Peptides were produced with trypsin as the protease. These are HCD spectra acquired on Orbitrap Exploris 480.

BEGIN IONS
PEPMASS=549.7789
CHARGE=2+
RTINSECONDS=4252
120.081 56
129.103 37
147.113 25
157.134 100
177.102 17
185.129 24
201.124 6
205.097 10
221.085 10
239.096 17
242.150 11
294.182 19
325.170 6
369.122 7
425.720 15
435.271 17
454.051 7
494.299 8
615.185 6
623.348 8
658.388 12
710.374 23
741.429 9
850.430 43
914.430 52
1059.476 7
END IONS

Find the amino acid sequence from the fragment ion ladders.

Precursor m/z = 549.7789, charge = 2+, neutral mass = 1097.543 Da.

Take water plus a proton (19.018) as the start and read the y series from the C-terminus:
y1 147.113: +128.095 = K
y2 294.182: +147.069 = F
y4 494.299: +200.117 = perhaps L/I + S, or T + V (order unknown)
y5 623.348: +129.049 = E
y6 710.374: +87.026 = S
y8 914.430: +204.056 = perhaps C + T, or G + M(+15.99) (order unknown)
Delta (MH+ - last y): 184.12 = perhaps A + L/I (order unknown)

b ladder, read from the N-terminal end, beginning with a proton (1.007):
b2 185.129: +184.122 = perhaps A + L/I (order unknown)
b3 242.150: +57.021 = G

The complement of y 710.374 lies 147.03 from b 242.150: M(+15.99)

Sequence with mass gaps: [184.122]GM(+15.99)SE[200.117]FK.

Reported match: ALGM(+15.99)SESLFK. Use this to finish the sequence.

- AL: calculated 184.121, observed 184.122
- SL: calculated 200.116, observed 200.117
Its calculated mass is 1097.543 Da, and the precursor gives 1097.543.

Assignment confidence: 99%
Annotated peaks:
- 157.134: a2
- 120.081: immonium F
- 914.430: y8
- 850.430: y8-CH4SO
- 129.103: y1-H2O
- 147.113: y1
- 185.129: b2
- 710.374: y6
- 294.182: y2
- 242.150: b3
- 623.348: y5
- 494.299: y4
- 201.124: internal SL